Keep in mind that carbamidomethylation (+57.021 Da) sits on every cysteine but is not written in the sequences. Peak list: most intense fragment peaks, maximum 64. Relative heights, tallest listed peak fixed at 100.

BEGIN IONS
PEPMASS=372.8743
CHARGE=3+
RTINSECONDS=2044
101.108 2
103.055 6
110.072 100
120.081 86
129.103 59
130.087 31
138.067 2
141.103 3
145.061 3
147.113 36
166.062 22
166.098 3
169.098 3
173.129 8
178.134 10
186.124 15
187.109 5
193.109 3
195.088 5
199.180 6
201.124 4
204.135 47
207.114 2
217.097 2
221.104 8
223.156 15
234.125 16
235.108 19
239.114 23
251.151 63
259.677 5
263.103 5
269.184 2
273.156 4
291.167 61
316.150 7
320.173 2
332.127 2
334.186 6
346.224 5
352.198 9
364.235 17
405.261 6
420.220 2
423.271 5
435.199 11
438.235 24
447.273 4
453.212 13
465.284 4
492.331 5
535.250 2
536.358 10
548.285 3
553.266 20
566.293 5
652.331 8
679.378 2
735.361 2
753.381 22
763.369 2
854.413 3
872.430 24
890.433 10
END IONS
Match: LLHTVDFSGK (confidence 0.99)
Mods: none
Mass error: +3.2 ppm
Bond coverage: 8 of 9
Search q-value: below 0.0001
From protein: Flavodoxin (HMPREF9195_00100, A0AA87TG06)
Protein positions: 69-78
Observed mass: 1115.601 Da
Marked peaks: 147.113 -> y1 +K, 204.135 -> y2 +G, 291.167 -> y3 +S, 438.235 -> y4 +F, 553.266 -> y5 +D, 652.331 -> y6 +V, 753.381 -> y7 +T, 890.433 -> y8 +H, 364.235 -> b3 +LLH, 465.284 -> b4 +T, 679.378 -> b6 +VD, 129.103 -> y1-H2O, 130.087 -> y1-NH3, 186.124 -> y2-H2O, 187.109 -> y2-NH3, 273.156 -> y3-H2O, 535.250 -> y5-H2O, 872.430 -> y8-H2O, 346.224 -> b3-H2O, 447.273 -> b4-H2O, 199.180 -> a2, 145.061 -> SG internal, 173.129 -> TV-CO internal, 201.124 -> TV internal, 207.114 -> FS-CO internal, 217.097 -> FS-H2O internal, 221.104 -> HT-H2O internal, 223.156 -> LH-CO internal, 235.108 -> FS internal, 239.114 -> HT internal, 251.151 -> LH internal, 263.103 -> DF internal, 316.150 -> TVD internal, 334.186 -> LHT-H2O internal, 352.198 -> LHT internal, 453.212 -> HTVD internal, 101.108 -> imm. K, 110.072 -> imm. H, 120.081 -> imm. F

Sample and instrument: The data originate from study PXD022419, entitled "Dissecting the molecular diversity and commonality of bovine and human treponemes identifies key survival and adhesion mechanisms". Conditions of this sample: material: cell pellet. The sample was digested using trypsin. The experiment used Q Exactive as its mass spectrometer.